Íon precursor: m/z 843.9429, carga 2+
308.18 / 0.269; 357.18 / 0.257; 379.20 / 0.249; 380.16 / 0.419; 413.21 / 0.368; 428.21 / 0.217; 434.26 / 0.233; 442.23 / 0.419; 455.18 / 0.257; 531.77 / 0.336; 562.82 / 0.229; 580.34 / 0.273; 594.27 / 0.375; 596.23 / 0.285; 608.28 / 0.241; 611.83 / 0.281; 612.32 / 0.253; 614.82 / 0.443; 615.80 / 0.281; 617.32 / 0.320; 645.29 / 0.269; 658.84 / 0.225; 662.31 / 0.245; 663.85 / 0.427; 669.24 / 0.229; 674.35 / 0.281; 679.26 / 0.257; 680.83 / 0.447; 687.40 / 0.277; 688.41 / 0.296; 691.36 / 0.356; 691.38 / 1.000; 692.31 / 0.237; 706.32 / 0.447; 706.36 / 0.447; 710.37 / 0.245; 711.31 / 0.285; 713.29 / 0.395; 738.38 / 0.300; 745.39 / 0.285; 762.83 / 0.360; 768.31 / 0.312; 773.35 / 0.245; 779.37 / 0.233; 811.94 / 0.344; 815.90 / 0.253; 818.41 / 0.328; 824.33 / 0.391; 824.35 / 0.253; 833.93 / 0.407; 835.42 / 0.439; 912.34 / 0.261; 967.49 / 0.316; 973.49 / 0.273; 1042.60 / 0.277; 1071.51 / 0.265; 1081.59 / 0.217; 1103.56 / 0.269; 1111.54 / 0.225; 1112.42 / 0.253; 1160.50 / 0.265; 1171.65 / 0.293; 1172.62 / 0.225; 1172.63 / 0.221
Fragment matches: 687.40 is y6; 1042.60 is y9; 1171.65 is y10; 645.29 is b5; 773.35 is b6; 1071.51 is b9; 835.42 is parent-NH3²⁺
Possible sequences: {"LMDK[Formyl]EQQVADLQLK": "unlikely", "[Formyl]-LMDKEQQVADLQLK": "unlikely"}

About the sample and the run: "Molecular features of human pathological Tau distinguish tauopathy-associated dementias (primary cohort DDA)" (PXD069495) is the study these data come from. Sample species: Homo sapiens. Proteins were digested with trypsin. MS instrument: timsTOF Pro.